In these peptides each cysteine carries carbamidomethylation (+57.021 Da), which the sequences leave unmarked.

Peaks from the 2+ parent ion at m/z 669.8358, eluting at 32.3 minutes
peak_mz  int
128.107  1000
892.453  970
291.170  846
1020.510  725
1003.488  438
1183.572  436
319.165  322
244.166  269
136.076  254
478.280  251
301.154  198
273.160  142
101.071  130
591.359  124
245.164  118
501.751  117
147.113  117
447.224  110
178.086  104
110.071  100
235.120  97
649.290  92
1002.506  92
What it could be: {"[+42.0106]-IYQGEDLPHPK": "confident, 99%"}
Chemical formula: C61H91N15O19
Monoisotopic mass: 1337.6616 Da
Mass error: -3.4 ppm
Protein match: Atlastin-3 (ATL3, Q6DD88)
Protein's organism: Homo sapiens
Neutral mass: 1337.657 Da
Fragment matches: 101.071 imm. Q | 110.071 imm. H | 128.107 a1 | 136.076 imm. Y | 147.113 y1 | 235.120 internal PH | 244.166 y2 | 291.170 a2 | 301.154 b2-H2O | 319.165 b2 | 447.224 b3 | 478.280 y4 | 501.751 y9-H2O++ | 591.359 y5 | 892.453 y8 | 1002.506 y9-H2O | 1003.488 y9-NH3 | 1020.510 y9 | 1183.572 y10

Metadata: The sample is from Homo sapiens. Peptides were generated by digestion with trypsin. The fragments were produced by HCD.